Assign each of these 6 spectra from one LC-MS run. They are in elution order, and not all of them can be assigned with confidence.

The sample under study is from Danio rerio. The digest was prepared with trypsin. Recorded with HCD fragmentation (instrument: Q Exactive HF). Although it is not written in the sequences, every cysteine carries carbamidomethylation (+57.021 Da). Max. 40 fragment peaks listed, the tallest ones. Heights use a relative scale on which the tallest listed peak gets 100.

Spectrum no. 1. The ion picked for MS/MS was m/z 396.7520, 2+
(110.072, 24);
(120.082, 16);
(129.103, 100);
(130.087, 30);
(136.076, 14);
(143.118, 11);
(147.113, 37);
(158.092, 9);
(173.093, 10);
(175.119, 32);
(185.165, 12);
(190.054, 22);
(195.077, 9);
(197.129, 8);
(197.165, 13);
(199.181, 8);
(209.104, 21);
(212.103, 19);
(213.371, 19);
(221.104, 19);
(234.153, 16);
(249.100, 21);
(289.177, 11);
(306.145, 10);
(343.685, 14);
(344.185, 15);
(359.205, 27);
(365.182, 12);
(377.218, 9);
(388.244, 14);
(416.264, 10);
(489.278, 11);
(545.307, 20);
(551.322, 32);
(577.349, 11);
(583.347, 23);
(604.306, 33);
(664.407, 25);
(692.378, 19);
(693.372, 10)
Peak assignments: 129.103 = y1-H2O, 130.087 = y1-NH3, 136.076 = imm(Y), 147.113 = y1, 388.244 = p-NH3²⁺, 551.322 = y5, 664.407 = y6
Leading candidate: KIYAAVK
ID confidence: 75%
Alternative assignments: something unlisted (25%)

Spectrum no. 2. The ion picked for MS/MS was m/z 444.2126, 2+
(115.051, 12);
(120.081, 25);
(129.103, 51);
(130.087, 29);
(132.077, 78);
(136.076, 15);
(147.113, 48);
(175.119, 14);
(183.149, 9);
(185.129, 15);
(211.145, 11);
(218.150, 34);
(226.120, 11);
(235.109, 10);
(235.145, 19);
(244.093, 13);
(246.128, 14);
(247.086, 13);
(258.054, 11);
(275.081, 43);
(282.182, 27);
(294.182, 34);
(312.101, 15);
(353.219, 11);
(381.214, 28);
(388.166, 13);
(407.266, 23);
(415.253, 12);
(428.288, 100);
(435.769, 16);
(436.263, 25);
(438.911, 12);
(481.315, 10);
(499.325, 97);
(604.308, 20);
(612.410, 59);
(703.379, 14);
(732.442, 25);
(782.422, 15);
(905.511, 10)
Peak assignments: -
Leading candidate: unidentified

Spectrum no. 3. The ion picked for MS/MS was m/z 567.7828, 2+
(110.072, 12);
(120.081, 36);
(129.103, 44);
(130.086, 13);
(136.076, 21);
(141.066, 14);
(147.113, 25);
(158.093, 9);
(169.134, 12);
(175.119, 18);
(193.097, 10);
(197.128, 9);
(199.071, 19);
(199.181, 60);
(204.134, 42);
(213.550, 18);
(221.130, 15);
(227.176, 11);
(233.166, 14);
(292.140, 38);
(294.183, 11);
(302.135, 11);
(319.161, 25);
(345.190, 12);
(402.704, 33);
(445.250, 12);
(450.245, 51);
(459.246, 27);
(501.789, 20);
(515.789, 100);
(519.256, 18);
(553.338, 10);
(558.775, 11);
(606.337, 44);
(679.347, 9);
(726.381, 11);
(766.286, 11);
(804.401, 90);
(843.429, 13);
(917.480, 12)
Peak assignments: -
Leading candidate: not identified

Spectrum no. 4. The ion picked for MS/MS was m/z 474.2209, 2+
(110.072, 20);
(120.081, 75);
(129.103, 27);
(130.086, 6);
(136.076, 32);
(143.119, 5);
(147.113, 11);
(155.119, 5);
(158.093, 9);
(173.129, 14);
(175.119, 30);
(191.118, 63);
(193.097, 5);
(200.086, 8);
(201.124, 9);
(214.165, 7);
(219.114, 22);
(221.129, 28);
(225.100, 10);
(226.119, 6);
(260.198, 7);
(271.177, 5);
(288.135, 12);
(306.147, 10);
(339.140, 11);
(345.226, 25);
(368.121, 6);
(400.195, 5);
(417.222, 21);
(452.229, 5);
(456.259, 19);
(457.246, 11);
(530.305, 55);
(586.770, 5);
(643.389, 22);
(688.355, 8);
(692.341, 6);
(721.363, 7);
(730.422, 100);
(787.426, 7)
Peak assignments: -
Leading candidate: not identified

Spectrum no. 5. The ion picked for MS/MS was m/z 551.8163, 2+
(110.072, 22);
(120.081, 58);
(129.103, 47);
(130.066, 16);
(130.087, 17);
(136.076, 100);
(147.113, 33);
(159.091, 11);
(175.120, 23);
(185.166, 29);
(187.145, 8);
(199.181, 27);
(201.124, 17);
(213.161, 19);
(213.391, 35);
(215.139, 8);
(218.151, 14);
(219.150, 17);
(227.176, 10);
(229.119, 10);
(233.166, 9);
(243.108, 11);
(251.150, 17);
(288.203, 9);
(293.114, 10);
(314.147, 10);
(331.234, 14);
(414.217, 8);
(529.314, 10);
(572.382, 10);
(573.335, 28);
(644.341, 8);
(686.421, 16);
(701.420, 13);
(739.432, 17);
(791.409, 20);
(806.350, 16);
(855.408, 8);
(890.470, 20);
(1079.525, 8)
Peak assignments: 120.081 = imm(F), 175.120 = y1, 185.166 = a2, 213.161 = b2, 529.314 = y5, 644.341 = y6, 791.409 = y7, 890.470 = y8
Leading candidate: VIVFDGIPSR
ID confidence: 90%
Alternative assignments: none found
Likely co-fragmented peptide: IHYYDNYINQALK, 3+, precursor 552.28. Ions: 147.113 = y1, 251.150 = b2, 331.234 = y3, 414.217 = b3, 573.335 = y5, 686.421 = y6, 806.350 = b6

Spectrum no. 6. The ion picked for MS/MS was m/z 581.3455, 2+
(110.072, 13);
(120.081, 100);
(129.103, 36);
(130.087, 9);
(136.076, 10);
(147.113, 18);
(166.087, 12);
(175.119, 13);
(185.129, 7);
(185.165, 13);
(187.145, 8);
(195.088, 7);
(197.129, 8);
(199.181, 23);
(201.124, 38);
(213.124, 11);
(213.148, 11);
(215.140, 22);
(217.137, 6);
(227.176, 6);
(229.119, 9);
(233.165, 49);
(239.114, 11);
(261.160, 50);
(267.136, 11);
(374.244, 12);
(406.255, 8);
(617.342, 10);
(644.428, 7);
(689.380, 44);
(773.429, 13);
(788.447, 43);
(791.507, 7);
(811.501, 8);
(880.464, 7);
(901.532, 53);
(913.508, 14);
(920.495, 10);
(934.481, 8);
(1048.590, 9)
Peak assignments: 120.081 = imm(F), 175.119 = y1, 199.181 = internal II-CO, 227.176 = internal II, 233.165 = a2, 261.160 = b2, 374.244 = b3, 689.380 = y5, 788.447 = y6, 901.532 = y7, 1048.590 = y8
Leading candidate: LFLVCQIIR
ID confidence: 90%
Alternative assignments: none found